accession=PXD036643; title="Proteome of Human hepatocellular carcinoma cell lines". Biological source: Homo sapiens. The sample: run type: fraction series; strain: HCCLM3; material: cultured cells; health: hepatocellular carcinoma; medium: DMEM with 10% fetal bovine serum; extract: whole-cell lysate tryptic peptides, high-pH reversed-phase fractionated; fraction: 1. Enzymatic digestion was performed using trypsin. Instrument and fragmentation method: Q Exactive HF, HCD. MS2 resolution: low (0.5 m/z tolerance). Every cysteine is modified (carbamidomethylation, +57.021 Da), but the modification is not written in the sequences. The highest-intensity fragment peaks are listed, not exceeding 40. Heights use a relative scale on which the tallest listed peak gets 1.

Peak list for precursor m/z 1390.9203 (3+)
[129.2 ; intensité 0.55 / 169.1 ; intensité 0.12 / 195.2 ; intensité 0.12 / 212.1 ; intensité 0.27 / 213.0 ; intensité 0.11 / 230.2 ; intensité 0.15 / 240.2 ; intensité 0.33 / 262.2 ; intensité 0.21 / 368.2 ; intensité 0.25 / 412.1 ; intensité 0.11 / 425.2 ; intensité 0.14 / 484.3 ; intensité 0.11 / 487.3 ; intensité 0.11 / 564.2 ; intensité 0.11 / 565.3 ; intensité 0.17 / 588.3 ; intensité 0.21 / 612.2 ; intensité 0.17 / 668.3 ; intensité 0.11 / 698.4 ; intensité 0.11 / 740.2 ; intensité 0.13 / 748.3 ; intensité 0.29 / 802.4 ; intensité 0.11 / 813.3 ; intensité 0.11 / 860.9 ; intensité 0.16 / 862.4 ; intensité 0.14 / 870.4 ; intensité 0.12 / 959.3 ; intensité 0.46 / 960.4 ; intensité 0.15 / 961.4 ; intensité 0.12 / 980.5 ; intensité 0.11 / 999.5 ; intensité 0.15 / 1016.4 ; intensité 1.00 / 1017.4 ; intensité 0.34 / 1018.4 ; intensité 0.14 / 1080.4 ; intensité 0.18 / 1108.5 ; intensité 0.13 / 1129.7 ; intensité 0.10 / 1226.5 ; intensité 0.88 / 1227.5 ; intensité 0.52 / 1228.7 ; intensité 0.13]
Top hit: QEKPVNGEDKGDSGVDTQNSEGNADEEDPLGPNCYYDK, probability 90%
Modifications: only the fixed ones; Chemical formula: C170H256N48O73S; Calculated mass: 4169.7516 Da; Precursor error: -3.0 ppm; Share of listed intensity explained: 64%; Bonds covered: 8 of 37; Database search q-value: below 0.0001; Organism: Homo sapiens; Neutral mass: 4169.739 Da; Order not shown by the fragments: Q1-D28, P29-L30, D37-K38
Annotated peaks: 129.2 y1-H2O, 230.2 a2, 262.2 y2, 368.2 b3-H2O or b7-H2O^2, 425.2 y3, 564.2 b5-H2O, 565.3 b5-NH3 or y9^2, 588.3 y4, 748.3 y5, 862.4 y6, 959.3 y7, 960.4 y7 13C, 980.5 b9-NH3, 1016.4 y8, 1017.4 y8 13C, 1226.5 y10, 1227.5 y10 13C